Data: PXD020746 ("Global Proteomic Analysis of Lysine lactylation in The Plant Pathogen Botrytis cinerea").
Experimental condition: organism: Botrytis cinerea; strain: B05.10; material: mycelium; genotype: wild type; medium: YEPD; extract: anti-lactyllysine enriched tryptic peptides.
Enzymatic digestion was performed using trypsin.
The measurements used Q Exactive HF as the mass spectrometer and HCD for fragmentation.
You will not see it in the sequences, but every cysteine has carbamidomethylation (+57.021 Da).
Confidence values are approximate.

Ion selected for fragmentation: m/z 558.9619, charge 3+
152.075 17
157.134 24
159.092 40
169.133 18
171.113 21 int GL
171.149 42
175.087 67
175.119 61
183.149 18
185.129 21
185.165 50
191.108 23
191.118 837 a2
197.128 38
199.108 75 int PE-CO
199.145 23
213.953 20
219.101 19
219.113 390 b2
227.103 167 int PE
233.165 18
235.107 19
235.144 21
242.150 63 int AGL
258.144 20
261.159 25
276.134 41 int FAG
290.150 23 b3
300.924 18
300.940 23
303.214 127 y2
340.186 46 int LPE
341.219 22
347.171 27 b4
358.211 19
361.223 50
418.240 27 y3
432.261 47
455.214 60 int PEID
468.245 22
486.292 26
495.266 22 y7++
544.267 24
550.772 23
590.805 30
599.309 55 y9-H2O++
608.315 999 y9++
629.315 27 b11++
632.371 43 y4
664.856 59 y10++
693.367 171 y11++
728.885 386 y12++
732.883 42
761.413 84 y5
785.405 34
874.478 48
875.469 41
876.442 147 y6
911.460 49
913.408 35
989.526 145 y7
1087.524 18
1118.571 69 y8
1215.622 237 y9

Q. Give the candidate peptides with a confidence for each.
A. AFAGLPEIDEK[hydroxyisobutyryl]DRK
Conf.: strong